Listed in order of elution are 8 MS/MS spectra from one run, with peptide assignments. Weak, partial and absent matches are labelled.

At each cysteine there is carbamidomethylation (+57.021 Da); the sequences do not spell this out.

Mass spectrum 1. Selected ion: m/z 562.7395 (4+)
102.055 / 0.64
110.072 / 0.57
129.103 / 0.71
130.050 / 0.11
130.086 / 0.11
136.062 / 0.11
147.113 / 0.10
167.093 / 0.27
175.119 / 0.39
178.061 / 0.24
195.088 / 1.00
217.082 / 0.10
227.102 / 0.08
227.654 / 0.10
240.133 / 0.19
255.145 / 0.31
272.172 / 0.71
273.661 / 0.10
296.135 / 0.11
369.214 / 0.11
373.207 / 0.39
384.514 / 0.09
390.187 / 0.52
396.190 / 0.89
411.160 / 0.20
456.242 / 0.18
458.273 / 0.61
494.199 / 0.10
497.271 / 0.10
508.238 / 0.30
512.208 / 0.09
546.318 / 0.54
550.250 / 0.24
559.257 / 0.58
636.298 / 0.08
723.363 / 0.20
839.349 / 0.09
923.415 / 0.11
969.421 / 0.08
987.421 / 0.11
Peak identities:
102.055 Imm-E
110.072 Imm-H
129.103 y1-H2O
130.086 y1-NH3
147.113 y1
167.093 a2
195.088 b2
296.135 b3
373.207 y3
411.160 b4
456.242 y4-H3PO4
494.199 b5-H2O
512.208 b5
559.257 b11-H3PO4^2+
839.349 y7
Proposed peptides:
#1 GHTDTEGRPPS[+79.9663]PPPTST[+79.9663]PEK (confidence 75%)
#2 GHTDTEGRPPS[+79.9663]PPPTS[+79.9663]TPEK (confidence 5%)
The peaks do not settle the modification site.

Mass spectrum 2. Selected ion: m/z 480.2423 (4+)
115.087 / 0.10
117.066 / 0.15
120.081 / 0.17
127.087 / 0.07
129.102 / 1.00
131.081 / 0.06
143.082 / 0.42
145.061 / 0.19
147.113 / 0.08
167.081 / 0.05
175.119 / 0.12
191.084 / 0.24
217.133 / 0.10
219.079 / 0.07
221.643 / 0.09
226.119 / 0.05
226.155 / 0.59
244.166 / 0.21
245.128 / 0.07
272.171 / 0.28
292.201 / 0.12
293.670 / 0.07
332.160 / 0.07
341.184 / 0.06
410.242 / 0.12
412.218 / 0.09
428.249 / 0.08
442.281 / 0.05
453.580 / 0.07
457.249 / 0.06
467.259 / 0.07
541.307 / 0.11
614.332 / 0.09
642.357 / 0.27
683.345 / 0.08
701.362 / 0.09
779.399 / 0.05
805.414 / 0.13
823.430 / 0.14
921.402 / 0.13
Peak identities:
117.066 a2
120.081 Imm-F
129.102 y1-H2O
145.061 b2
147.113 y1
226.155 y2-H2O
244.166 y2
332.160 internal PFS
410.242 y4-H2O
412.218 y8-H3PO4^2+
428.249 y4
467.259 b5
614.332 b6
683.345 b7-H2O
701.362 b7
823.430 y8-H3PO4
921.402 y8
Proposed peptides:
#1 SGPKPFSAPKPQTS[+79.9663]PSPK (confidence 70%)
#2 SGPKPFSAPKPQT[+79.9663]SPSPK (confidence 10%)
#3 SGPKPFSAPKPQTSPS[+79.9663]PK (confidence 10%)
The peaks do not settle the modification site.

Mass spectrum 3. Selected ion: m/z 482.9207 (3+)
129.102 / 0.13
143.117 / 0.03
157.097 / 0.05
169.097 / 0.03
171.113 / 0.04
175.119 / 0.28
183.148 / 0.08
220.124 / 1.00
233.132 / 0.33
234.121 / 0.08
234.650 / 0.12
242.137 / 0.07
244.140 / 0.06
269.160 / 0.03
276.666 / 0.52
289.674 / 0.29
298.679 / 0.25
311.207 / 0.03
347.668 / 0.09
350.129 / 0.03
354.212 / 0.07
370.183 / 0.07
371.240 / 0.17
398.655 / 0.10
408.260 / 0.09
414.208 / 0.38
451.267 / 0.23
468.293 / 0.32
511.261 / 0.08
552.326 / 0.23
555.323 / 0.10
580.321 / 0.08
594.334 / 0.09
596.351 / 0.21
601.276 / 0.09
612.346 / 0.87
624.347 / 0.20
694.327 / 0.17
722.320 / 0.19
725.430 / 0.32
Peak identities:
143.117 internal IG-CO
171.113 internal IG
175.119 y1
234.650 y4^2+
244.140 b2
269.160 y5-H2O^2+
354.212 y3-NH3
371.240 y3
414.208 b4-H3PO4
451.267 y4-NH3
468.293 y4
511.261 b5-H3PO4
555.323 y5
594.334 y6-H2O
612.346 y6
624.347 b6-H3PO4
694.327 a6
722.320 b6
725.430 y7
Proposed peptides:
#1 RSTS[+79.9663]PIIGSPPVR (confidence 80%)
#2 RST[+79.9663]SPIIGSPPVR (confidence 15%)
The peaks do not settle the modification site.

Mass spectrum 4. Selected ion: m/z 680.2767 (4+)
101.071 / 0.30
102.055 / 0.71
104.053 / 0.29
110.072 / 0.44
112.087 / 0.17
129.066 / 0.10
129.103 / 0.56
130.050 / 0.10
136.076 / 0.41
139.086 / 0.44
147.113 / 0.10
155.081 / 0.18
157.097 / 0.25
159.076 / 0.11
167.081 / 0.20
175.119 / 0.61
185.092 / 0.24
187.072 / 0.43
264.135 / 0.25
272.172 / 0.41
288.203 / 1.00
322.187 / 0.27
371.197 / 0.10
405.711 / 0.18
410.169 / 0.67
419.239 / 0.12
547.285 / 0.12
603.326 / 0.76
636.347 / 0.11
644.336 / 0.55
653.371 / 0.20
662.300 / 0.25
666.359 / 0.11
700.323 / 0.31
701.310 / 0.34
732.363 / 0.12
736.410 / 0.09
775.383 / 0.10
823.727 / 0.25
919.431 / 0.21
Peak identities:
102.055 Imm-E
104.053 Imm-M
110.072 Imm-H
112.087 Imm-R-NH3
136.076 Imm-Y
175.119 y1
322.187 y2
419.239 y3
603.326 y5
700.323 b6-H3PO4
732.363 y6
Proposed peptides:
#1 S[+79.9663]RHSSYPAGTEDDEGMGEEPSPFR (confidence 40%)
#2 SRHSS[+79.9663]YPAGTEDDEGMGEEPSPFR (confidence 20%)
#3 SRHS[+79.9663]SYPAGTEDDEGMGEEPSPFR (confidence 20%)
The peaks do not settle the modification site.

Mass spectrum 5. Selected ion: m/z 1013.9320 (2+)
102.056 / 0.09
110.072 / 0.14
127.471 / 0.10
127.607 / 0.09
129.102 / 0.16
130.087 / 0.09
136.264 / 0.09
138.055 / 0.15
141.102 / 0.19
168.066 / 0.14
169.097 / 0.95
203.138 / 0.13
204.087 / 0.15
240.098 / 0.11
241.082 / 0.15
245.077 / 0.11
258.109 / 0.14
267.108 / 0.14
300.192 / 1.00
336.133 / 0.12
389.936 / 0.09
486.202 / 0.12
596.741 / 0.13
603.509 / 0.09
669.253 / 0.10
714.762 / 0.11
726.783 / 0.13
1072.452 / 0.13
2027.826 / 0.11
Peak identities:
102.056 a1
110.072 Imm-H
203.138 y2
267.108 b2
300.192 y3
336.133 b3-H3PO4
486.202 internal PMEQ
596.741 b10-H2O^2+
669.253 b5-H2O
726.783 b12-H2O^2+
Proposed peptides:
#1 EHS[+79.9663]PRPAEEPMEQEPAL (confidence 90%)
Calculated monoisotopic mass: 2025.8503 Da; Precursor mass error: -0.4 ppm; Bonds covered: 3 of 16

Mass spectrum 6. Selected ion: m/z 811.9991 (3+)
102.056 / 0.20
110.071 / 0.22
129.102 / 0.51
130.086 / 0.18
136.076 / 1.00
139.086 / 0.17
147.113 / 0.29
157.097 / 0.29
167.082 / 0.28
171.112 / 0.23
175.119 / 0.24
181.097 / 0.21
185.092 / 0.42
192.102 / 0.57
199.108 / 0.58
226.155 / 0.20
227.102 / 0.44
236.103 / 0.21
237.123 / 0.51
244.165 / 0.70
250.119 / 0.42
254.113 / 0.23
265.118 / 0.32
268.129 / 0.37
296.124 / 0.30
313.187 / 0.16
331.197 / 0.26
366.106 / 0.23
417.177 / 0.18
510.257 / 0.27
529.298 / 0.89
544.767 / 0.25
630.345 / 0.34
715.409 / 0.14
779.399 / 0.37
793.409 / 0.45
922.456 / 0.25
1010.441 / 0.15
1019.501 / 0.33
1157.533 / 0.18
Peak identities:
102.056 Imm-E
129.102 y1-H2O
130.086 y1-NH3
136.076 Imm-Y
147.113 y1
157.097 y3-H2O^2+
167.082 internal SP-H2O
171.112 internal TP-CO
181.097 internal TP-H2O
185.092 internal SP
199.108 internal TP
226.155 y2-H2O
227.102 internal PE
237.123 a2
244.165 y2
265.118 b2
313.187 y3-H2O
331.197 y3
510.257 y9^2+
529.298 y5
544.767 y10-H3PO4^2+
630.345 y6
793.409 y7
922.456 y8
1019.501 y9
Proposed peptides:
#1 YTPTSPSYS[+79.9663]PSS[+79.9663]PEYTPTSPK (confidence 40%)
#2 YTPTS[+79.9663]PSYSPSS[+79.9663]PEYTPTSPK (confidence 20%)
#3 YTPTSPS[+79.9663]YSPSS[+79.9663]PEYTPTSPK (confidence 10%)
#4 YTPTSPSYSPS[+79.9663]S[+79.9663]PEYTPTSPK (confidence 5%)
The peaks do not settle the modification site.

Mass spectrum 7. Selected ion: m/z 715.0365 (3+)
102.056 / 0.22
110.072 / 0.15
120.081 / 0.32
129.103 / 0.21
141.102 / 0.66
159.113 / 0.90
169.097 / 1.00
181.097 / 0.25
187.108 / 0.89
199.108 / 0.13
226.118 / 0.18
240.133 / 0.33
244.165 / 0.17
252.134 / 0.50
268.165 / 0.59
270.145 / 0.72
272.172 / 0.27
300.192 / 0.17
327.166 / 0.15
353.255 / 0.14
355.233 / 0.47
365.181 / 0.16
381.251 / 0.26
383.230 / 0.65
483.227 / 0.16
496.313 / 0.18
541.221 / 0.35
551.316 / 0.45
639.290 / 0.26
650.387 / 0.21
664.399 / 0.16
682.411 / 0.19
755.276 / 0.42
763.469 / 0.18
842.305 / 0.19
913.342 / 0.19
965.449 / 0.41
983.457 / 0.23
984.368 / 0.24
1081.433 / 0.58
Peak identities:
129.103 y1-H2O
159.113 a2
169.097 b2-H2O
181.097 internal PT-H2O
187.108 b2
199.108 internal PT
240.133 internal PAA
244.165 y2
252.134 internal PTA-H2O
268.165 internal PAV
270.145 internal PTA
300.192 b3
327.166 internal PAAS
381.251 internal IPAV
383.230 internal LPTA
541.221 y10^2+
551.316 b6-H2O
664.399 b7-H2O
682.411 b7
755.276 y6
842.305 y7
913.342 y8
983.457 y10-H3PO4
984.368 y9
1081.433 y10
Proposed peptides:
#1 SVLPTAIPAVLPAASPCSS[+79.9663]PK (confidence 75%)
#2 SVLPTAIPAVLPAASPCS[+79.9663]SPK (confidence 15%)
The peaks do not settle the modification site.

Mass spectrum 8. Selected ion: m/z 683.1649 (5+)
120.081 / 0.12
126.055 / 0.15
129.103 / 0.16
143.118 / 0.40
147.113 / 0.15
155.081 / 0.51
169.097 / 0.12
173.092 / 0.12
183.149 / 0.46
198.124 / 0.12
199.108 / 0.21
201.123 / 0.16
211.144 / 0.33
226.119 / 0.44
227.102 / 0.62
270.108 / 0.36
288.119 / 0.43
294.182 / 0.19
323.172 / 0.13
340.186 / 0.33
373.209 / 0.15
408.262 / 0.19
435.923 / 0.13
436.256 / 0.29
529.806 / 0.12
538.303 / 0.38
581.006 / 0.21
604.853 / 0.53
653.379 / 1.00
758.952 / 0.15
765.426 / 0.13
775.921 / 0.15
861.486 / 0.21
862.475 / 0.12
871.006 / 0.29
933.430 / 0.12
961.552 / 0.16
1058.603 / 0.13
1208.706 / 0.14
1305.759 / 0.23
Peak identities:
129.103 y1-H2O
143.118 a2
147.113 y1
226.119 internal PGA
323.172 internal PGAP
340.186 internal PEL
435.923 y12^3+
436.256 internal PGAPL
581.006 y17^3+
604.853 y11^2+
653.379 y12^2+
871.006 y17^2+
1208.706 y11
1305.759 y12
Proposed peptides:
#1 GIPLATGDTS[+79.9663]PEPELLPGAPLPPPKEVINGNIK (confidence 45%)
#2 GIPLAT[+79.9663]GDTSPEPELLPGAPLPPPKEVINGNIK (confidence 5%)
#3 GIPLATGDT[+79.9663]SPEPELLPGAPLPPPKEVINGNIK (confidence 5%)
The peaks do not settle the modification site.

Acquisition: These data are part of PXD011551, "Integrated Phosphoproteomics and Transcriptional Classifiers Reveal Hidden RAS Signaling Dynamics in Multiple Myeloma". Source species: Homo sapiens. Phosphoproteomics of human multiple myeloma cell lines to study RAS-related signaling. Here two lines, MM.1S and AMO-1, are profiled in three biological replicates each, label-free. The sample was digested using trypsin. Fragmentation was carried out by HCD, with Q Exactive Plus as the instrument.